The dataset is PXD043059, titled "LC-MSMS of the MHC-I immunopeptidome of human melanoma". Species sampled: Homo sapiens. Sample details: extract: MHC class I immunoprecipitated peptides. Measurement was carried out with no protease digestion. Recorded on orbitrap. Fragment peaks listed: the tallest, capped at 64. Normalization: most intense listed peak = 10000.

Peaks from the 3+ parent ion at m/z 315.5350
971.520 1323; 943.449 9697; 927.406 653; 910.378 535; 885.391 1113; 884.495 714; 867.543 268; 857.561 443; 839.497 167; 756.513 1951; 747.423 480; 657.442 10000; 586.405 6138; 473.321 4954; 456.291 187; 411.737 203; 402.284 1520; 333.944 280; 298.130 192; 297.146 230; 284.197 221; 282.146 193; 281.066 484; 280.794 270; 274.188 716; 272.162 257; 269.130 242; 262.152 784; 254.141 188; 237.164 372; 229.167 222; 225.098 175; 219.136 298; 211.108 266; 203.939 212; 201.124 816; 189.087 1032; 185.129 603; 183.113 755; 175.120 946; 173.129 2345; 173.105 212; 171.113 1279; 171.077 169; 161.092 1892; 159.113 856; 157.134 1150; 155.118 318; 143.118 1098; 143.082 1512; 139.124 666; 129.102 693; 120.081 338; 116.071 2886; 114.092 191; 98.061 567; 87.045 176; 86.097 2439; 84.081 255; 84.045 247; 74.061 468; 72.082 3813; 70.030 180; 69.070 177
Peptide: STVALAKVR (99%)
Theoretical neutral mass: 943.5815 Da | Precursor error: +1.8 ppm | Intensity explained: 62% | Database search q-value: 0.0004 | Neutral mass: 943.583 Da
Fragment ions: 657.442 -> y6, 586.405 -> y5, 473.321 -> y4, 72.082 -> imm(V), 86.097 -> imm(L/I), 173.129 -> int. TV-CO, 756.513 -> y7, 161.092 -> a2, 402.284 -> y3, 171.113 -> int. VA, 157.134 -> int. AL-CO, 143.118 -> int. VA-CO, 189.087 -> b2, 175.120 -> y1, 201.124 -> int. TV, 183.113 -> int. TV-H2O, 274.188 -> y2, 185.129 -> int. AL, 74.061 -> imm(T), 857.561 -> y8, 237.164 -> y4^2, 272.162 -> int. TVA, 84.081 -> imm(K-NH3), 284.197 -> int. VAL, 456.291 -> y4-NH3, 171.077 -> b2-H2O